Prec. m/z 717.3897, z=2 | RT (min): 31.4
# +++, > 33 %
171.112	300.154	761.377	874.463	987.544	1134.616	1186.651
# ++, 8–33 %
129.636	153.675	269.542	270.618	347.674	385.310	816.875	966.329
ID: AVEFILERVETQ (confidence 90%)
PTMs: none
Monoisotopic mass: 1432.7562 Da
Error: +6.0 ppm
Share of listed intensity explained: 65%
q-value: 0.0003
Organism: Eubacterium maltosivorans
Precursor neutral mass: 1432.765 Da
Order taken from the database: A1-V2, E7-E10, T11-Q12
Labelled peaks:
171.112  b(2)
300.154  b(3)
761.377  y(6)
874.463  y(7)
987.544  y(8)
1134.616  y(9)
1186.651  b(10)

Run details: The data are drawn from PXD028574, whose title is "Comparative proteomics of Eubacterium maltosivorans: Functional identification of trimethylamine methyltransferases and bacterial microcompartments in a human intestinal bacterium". Taxon: Eubacterium maltosivorans. Conditions of this sample: material: cells; medium: basal medium with 2.5 g/L peptone and 2.5 g/L yeast extract; treatment: carnitine; dose: 20 mM; time: late exponential phase. The protease used was trypsin. Spectra from Orbitrap Exploris 480, fragmentation method HCD.